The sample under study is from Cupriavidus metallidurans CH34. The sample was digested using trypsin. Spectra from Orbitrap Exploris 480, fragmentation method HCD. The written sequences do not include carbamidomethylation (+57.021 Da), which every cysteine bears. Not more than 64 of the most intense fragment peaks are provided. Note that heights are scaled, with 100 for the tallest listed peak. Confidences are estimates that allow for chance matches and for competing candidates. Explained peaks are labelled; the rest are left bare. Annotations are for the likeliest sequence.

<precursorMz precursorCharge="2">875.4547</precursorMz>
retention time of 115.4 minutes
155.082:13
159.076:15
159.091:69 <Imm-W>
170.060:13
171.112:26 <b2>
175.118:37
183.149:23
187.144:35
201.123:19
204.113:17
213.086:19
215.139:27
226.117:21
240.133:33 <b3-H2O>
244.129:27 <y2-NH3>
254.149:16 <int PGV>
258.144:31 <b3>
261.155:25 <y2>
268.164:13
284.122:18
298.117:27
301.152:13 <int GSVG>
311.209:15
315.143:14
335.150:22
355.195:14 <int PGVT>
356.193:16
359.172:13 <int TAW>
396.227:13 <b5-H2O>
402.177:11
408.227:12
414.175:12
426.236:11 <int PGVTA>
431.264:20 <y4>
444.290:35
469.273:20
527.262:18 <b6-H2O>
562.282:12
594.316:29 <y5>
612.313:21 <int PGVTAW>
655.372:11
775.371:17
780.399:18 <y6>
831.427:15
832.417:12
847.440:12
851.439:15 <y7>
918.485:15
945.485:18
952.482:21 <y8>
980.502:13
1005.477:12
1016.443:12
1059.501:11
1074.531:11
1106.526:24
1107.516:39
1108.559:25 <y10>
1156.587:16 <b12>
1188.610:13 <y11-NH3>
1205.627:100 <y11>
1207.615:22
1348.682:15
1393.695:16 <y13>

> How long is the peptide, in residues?
Residues: 17.

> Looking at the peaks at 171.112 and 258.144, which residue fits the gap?
That is a gap of 87.032, so it matches serine (S) (residue mass 87.032).

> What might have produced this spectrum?
LGSVGMPGVTAWYGLNK, probability 0.99

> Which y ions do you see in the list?
y2, y4, y5, y6, y7, y8, y10, y11 and y13.

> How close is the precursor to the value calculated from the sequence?
Theoretical m/z 875.4533; mass error +1.6 ppm.

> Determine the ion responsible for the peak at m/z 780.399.
mz=780.399; ion=y6; description=the last 6 residues (WYGLNK), charge 1+

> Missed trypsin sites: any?
There are none.